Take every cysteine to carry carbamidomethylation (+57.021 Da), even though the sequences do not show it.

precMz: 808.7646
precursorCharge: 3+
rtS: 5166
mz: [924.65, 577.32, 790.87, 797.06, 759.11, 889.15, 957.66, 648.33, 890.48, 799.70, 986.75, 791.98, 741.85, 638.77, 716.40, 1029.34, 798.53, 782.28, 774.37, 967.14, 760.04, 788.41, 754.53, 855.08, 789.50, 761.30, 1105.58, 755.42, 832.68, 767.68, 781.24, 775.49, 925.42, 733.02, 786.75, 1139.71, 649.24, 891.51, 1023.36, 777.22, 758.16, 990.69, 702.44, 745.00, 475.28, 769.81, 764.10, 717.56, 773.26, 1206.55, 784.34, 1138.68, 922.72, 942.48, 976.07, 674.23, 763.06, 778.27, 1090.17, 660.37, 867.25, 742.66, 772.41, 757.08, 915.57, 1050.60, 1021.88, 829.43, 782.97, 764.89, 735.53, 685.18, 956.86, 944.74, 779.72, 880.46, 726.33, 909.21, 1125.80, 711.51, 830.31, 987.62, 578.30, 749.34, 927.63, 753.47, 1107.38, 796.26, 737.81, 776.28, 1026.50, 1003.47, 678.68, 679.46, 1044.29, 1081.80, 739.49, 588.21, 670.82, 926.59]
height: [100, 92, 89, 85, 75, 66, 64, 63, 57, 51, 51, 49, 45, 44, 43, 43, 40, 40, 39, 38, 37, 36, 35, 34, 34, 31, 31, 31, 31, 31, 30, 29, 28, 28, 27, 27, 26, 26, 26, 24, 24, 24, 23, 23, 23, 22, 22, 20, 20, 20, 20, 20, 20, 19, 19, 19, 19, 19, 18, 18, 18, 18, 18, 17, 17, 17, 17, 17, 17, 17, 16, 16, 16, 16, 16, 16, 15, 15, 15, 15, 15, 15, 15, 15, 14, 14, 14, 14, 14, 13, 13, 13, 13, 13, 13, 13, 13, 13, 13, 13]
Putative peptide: VGGFIAETFQGVGGTIELAPGYLK
Assignment confidence: confident
Modifications: none
Theoretical neutral mass: 2423.2737 Da
Precursor error: -0.7 ppm
Backbone bonds with an ion: 11 of 23
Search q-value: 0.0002
Neutral mass: 2423.272 Da
Order taken from the database: V1-I5, A6-E7, T8-Q10, G13-T15, P20-L23
Annotation:
m/z 577.32: y5
m/z 578.30: y5 M+1
m/z 648.33: y6
m/z 649.24: y6 M+1
m/z 674.23: b7
m/z 711.51: b15(2+)
m/z 759.11: b16-H2O(2+)
m/z 761.30: y7
m/z 832.68: b17(2+)
m/z 889.15: b18(2+)
m/z 890.48: y8
m/z 891.51: y8 M+1
m/z 924.65: b19(2+)
m/z 976.07: y19(2+)
m/z 1003.47: y9
m/z 1050.60: b10
m/z 1107.38: b11
m/z 1139.71: b23(2+)
m/z 1206.55: b12

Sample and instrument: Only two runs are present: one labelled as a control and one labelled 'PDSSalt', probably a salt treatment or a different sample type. For digestion, trypsin was used. The spectra were recorded with CID fragmentation. Expect fragment mass errors of up to 0.5 m/z.